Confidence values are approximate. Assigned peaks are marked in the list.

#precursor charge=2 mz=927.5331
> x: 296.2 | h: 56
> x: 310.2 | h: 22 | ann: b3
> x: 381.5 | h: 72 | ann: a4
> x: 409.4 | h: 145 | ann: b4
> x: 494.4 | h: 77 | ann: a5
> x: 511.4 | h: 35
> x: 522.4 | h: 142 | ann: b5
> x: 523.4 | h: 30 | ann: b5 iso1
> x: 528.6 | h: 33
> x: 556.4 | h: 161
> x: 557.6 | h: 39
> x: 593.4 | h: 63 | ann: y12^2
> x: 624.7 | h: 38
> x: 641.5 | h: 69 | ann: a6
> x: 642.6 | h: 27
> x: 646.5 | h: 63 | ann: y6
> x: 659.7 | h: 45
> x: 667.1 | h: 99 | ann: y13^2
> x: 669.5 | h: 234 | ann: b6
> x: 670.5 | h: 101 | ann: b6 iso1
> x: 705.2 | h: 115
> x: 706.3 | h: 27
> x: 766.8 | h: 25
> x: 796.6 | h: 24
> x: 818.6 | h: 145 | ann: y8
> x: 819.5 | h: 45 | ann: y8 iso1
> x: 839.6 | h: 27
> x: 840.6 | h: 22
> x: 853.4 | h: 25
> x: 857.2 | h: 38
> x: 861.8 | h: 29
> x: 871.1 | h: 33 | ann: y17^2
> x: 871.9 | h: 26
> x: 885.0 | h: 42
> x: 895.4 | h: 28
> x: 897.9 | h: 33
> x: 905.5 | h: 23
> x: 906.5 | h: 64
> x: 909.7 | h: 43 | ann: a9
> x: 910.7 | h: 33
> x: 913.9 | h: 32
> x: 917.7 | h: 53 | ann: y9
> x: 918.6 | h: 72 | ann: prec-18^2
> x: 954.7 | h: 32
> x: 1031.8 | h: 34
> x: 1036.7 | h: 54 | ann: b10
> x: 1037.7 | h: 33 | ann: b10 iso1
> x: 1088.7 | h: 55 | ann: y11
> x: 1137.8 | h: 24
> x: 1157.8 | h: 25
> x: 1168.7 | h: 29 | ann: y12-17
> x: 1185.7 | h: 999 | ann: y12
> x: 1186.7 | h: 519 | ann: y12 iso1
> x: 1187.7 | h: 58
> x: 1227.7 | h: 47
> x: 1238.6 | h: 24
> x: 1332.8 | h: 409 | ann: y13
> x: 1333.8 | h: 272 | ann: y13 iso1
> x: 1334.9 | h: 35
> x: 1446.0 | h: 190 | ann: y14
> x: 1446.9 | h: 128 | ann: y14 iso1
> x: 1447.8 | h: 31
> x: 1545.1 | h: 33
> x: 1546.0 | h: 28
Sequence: LPVVIFPGNVGDATSLVR
ID confidence: 99%
Also possible: -
PTMs: none | Theoretical neutral mass: 1853.0411 Da | Precursor mass error: +5.7 ppm | Source protein: Hrp-dependent type III effector protein (BAE27_14070, A0A1E7YJK0) | Location: 415-432 | Observed mass: 1853.052 Da | Residues whose order the peaks leave open: P2-V3, G8-N9, G11-D12, A13-R18

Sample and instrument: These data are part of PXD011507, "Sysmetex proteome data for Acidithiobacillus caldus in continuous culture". Species sampled: Acidithiobacillus caldus. Conditions of this sample: strain: DSM 8584; genome: GCF_000175575.2; setting: axenic continuous culture, 38 °C; medium: Mackintosh basal salt medium with 5 mM potassium tetrathionate, pH 2.0. The protease used was trypsin. Which instrument and fragmentation? LTQ Orbitrap Elite and CID. Low-resolution MS/MS; allow 0.5 m/z on fragment masses.